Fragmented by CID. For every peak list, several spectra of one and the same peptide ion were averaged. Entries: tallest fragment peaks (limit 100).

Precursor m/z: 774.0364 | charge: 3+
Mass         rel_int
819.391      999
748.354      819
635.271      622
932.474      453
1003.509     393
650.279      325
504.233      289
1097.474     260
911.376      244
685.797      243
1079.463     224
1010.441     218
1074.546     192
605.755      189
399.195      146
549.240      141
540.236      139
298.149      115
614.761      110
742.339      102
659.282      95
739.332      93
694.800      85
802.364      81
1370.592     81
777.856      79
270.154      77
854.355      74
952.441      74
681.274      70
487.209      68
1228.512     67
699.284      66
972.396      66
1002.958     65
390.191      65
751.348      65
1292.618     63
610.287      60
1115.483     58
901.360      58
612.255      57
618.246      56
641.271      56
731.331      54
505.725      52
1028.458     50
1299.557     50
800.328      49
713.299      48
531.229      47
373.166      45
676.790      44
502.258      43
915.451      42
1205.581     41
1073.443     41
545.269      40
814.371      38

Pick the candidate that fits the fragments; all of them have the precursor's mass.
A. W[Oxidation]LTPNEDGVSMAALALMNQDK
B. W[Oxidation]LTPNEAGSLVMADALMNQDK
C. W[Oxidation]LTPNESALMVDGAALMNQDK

The answer is A, W[Oxidation]LTPNEDGVSMAALALMNQDK. Count of matched b and y ions: 15 for A, 7 for B and 9 for C.

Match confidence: 0.99
Peak annotations:
b_2-H2O: 298.149
y_3-NH3: 373.166
y_3: 390.191
b_3-H2O: 399.195
y_4-NH3: 487.209
y_9^2: 502.258
y_4: 504.233
b_5-H2O: 610.287
internal PNEDGV: 612.255
y_5-NH3: 618.246
y_5: 635.271
y_6-NH3: 731.331
b_6-H2O: 739.332
y_6: 748.354
y_7-NH3: 802.364
y_7: 819.391
b_7-H2O: 854.355
b_8-H2O: 911.376
y_8-NH3: 915.451
y_8: 932.474
y_18^2: 952.441
y_19^2: 1002.958
y_9: 1003.509
b_9-H2O: 1010.441
b_9: 1028.458
y_10: 1074.546
b_10-H2O: 1097.474
b_10: 1115.483
y_11: 1205.581
b_11-H2O: 1228.512
y_12: 1292.618
b_12-H2O: 1299.557
b_13-H2O: 1370.592